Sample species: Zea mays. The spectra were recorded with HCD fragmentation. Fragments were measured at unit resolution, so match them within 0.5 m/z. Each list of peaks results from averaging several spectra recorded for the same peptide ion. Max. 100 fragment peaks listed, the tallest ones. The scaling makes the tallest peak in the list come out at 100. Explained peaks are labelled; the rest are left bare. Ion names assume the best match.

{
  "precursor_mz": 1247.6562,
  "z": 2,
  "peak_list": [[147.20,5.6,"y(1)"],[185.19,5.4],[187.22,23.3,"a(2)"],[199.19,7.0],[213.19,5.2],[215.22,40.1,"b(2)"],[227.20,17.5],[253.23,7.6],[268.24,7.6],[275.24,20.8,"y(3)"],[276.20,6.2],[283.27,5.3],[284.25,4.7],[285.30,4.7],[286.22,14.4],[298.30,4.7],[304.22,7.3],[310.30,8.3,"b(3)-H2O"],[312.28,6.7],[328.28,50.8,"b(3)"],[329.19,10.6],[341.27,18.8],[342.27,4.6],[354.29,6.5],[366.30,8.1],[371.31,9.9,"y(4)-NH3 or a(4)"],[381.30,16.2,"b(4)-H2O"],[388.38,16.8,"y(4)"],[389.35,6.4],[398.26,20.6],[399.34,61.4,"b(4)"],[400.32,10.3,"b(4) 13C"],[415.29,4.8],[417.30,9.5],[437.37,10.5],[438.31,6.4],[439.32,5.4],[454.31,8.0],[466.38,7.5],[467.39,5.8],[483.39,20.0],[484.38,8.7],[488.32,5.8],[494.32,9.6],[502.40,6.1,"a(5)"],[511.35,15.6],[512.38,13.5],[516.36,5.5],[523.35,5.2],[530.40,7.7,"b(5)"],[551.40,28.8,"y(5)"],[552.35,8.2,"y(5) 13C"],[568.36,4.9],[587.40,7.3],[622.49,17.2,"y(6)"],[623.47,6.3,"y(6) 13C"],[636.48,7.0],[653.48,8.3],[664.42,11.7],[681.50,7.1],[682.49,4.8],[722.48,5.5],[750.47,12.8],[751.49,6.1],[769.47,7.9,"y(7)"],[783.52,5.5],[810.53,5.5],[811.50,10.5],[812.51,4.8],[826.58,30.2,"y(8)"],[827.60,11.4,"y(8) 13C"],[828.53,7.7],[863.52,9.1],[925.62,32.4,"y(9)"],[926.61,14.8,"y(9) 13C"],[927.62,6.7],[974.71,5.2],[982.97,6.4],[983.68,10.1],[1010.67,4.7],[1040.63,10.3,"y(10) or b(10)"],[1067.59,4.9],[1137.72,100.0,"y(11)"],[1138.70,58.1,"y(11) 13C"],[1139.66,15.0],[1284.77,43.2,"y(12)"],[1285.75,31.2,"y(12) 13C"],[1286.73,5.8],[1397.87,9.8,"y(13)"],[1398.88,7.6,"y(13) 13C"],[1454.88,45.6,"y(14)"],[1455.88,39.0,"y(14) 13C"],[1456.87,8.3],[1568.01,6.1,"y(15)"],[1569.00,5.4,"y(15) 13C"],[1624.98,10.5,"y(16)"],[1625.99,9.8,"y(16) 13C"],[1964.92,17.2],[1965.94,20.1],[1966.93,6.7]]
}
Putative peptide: TLLAMPENGIGLFPDVGFAYIGAK
ID confidence: secure
Modified residues: none
Elemental formula: C117H180N26O32S
Monoisotopic mass: 2493.2978 Da
Cleavages seen: 18 of 23